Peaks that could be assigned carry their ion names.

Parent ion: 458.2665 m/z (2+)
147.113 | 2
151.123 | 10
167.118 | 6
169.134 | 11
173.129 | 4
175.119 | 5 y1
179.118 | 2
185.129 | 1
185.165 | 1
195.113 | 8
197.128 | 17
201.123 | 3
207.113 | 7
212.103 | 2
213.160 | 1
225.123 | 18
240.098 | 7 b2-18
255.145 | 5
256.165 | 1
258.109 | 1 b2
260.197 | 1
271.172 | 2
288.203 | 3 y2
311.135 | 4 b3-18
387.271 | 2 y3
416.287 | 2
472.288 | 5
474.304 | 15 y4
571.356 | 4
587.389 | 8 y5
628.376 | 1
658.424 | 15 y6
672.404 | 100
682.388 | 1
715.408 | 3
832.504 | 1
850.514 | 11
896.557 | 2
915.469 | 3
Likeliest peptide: EQALSVLR (confidence 99%)
Mass error: -0.1 ppm
Intensity explained: 20%
Bonds covered: 6 of 7
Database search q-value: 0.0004
Taxon: Mus musculus
Measured neutral mass: 914.518 Da

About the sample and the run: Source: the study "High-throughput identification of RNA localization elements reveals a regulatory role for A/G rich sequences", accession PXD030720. Sample origin: Mus musculus. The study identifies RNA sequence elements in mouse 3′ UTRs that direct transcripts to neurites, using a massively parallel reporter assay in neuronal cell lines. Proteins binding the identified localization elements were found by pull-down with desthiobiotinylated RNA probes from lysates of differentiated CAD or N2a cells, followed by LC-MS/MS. Recorded for this sample: material: RNA pull-down eluate from differentiated neuronal cell lysate; extract: desthiobiotinylated RNA affinity purification. The protease used was trypsin. Instrument used: Q Exactive HF. Peaks come from MaxQuant's processed lists, in which most multiply charged fragments are given as 1+.